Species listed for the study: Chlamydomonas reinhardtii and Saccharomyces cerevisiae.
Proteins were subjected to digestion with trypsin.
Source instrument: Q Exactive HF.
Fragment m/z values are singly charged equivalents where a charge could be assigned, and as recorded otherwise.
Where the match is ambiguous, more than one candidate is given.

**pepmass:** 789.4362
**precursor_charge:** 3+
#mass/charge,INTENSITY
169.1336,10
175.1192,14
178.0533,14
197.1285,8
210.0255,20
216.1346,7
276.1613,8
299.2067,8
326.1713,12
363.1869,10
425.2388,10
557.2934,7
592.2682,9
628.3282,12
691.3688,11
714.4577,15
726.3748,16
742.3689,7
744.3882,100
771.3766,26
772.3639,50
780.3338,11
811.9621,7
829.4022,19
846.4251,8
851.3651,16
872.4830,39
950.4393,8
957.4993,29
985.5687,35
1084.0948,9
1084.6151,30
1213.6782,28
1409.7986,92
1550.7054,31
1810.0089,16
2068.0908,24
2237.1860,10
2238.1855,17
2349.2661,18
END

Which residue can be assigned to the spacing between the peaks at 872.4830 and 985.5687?
Gap of 113.0857 observed, consistent with residue mass 113.0841 for leucine or isoleucine (L/I).

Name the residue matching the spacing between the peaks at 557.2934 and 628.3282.
Gap 71.0348: alanine (A), residue mass 71.0371.

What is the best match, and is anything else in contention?
1. KAVEEANSKPVEVIKPNGLSEK 0.99

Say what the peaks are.
y7 744.3882; y13 1409.7986; y8 872.4830; y9 985.5687; b9 957.4993; y11 1213.6782; y19 2068.0908; b8 829.4022; y21 2238.1855; y7-H2O 726.3748; y17 1810.0089; b6 628.3282; internal PVE 326.1713; b13++ 691.3688; internal PVEV 425.2388; internal PV-CO 169.1336; y3 363.1869; y20++ 1084.0948; b3 299.2067; internal PV 197.1285; b7 742.3689; b15++ 811.9621; internal SK 216.1346; b5 557.2934